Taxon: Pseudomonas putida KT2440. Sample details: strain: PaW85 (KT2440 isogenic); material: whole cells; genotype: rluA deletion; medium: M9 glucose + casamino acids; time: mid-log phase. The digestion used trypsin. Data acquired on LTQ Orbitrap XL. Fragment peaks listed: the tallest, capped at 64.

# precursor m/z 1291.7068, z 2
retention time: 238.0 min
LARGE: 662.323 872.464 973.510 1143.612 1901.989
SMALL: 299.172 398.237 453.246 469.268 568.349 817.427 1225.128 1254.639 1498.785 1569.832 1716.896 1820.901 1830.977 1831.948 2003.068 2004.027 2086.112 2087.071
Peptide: VIGQVAIANFANLQGLTPIGGTNWK - 99%
Modifications: none | Molecular formula: C118H188N32O33 | Backbone bonds with an ion: 12 of 24 | From protein: Flagellar hook protein FlgE (flgE, Q88ER5) | Order not fixed by the main ion series: V1-Q4, N12-Q14, G15-L16, P18-I19, G20-K25
Peak assignments:
ion	m/z
int(IGQ)	299.172
b4	398.237
b6	568.349
y6	662.323
y8	872.464
y9	973.510
y11	1143.612
y12-NH3	1254.639
y14	1498.785
y15	1569.832
y16	1716.896
y17	1830.977
y18	1901.989
y20	2086.112